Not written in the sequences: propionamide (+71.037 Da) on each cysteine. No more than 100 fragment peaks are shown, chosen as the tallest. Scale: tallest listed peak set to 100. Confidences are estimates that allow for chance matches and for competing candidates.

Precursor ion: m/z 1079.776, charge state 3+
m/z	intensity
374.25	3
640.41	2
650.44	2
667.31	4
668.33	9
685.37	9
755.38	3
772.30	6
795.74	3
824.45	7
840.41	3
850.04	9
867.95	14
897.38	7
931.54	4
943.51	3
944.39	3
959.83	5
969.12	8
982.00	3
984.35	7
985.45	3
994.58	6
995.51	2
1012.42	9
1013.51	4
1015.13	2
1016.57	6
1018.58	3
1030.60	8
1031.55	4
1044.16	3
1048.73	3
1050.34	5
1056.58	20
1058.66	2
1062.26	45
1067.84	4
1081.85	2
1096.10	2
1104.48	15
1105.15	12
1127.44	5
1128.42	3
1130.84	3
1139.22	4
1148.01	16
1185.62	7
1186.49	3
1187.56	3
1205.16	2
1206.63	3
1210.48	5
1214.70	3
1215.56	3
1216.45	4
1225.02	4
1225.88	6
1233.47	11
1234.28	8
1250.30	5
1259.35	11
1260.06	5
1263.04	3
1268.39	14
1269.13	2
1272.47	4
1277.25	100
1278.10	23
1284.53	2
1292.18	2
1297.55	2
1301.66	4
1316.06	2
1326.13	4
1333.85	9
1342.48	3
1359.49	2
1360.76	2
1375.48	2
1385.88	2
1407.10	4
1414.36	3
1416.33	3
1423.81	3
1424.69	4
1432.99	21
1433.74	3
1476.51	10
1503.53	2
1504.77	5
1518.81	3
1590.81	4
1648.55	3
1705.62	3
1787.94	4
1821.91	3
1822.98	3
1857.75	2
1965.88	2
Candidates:
1) GDNSPTISGNSPSSN[+0.9840]SSGGSSSSGGSSGGSSGGSSSSK: 95%
PTMs: deamidation on N15; Chemical formula: C119H193N41O65; Calculated monoisotopic mass: 3236.3057 Da; Share of listed intensity explained: 50%; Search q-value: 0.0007; Protein: Hemagglutinin/adhesin cwpV (cwpV, Q188W0); Position in protein: 484-521; Organism: Clostridioides difficile
Peak annotations: b4 374.25; b7-H2O 667.31; b7-NH3 668.33; b7 685.37; b8-NH3 755.38; b8 772.30; y10 840.41; y22++ 867.95; y11 897.38; b10 943.51; y24++ 969.12; y12 984.35; y12 isotope 985.45; y25++ or b11-H2O 1012.42; b11 1030.60; b11 isotope 1031.55; y27++ 1104.48; y28++ 1148.01; y15 1185.62; y15 isotope 1186.49; y29++ 1205.16; b13 1214.70; y30++ 1233.47; y31-H2O++ or y31-NH3++ 1268.39; y16 1272.47; y31++ 1277.25; b14 1301.66; y32++ 1333.85; y17 1359.49; y34++ 1432.99; y35++ 1476.51; b16 1503.53; y23 1821.91; y23 isotope 1822.98; b22 1965.88

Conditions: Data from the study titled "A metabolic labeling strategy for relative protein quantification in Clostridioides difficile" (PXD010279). Species sampled: Clostridioides difficile 630. Experimental condition: strain: 630Δerm; material: cells; extract: cytosolic protein fraction; medium: brain heart infusion (BHI) complex medium; time: late exponential phase; internal standard: 15N-labelled cells grown on 15N-CDCM. The digesting enzyme was trypsin. Acquisition: CID on LTQ Orbitrap Velos. MS2 resolution: low (0.5 m/z tolerance).